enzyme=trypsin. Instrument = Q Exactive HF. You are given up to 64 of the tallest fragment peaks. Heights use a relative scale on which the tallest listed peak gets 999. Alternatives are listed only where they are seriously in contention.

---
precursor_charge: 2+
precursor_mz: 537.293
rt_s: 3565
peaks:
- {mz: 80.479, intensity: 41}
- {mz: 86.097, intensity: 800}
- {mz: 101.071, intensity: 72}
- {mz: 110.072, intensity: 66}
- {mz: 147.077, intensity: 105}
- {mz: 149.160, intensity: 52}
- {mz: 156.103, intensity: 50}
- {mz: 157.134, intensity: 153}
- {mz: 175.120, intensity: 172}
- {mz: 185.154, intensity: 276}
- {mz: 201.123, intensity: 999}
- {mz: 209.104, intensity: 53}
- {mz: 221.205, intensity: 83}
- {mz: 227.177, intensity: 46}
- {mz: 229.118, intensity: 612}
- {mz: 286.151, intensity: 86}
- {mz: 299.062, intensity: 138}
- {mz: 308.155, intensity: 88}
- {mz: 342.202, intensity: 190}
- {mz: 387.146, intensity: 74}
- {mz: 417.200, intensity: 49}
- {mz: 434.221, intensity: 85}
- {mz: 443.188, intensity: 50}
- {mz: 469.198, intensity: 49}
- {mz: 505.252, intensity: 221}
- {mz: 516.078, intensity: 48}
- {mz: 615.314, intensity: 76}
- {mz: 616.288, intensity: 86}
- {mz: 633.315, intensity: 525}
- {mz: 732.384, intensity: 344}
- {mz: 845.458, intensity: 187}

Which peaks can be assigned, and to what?
175.12 y1
434.22 y3
505.25 y4
633.32 y5
732.38 y6
845.46 y7
229.12 b2
342.20 b3
286.15 y2-NH3
616.29 y5-NH3
201.12 a2
227.18 internal-IL
86.10 imm(L/I)
101.07 imm(Q)

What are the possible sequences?
1. DILVQAMQR (confident)

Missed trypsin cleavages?
It has none.

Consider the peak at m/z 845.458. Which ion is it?
The peak at m/z 845.458 comes from y7, that is, the last 7 residues (LVQAMQR), charge 1+.

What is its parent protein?
Ribonuclease Y (rny, Q04J36, Streptococcus pneumoniae), residues 209 to 217.

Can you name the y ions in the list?
y1, y3, y4, y5, y6 and y7.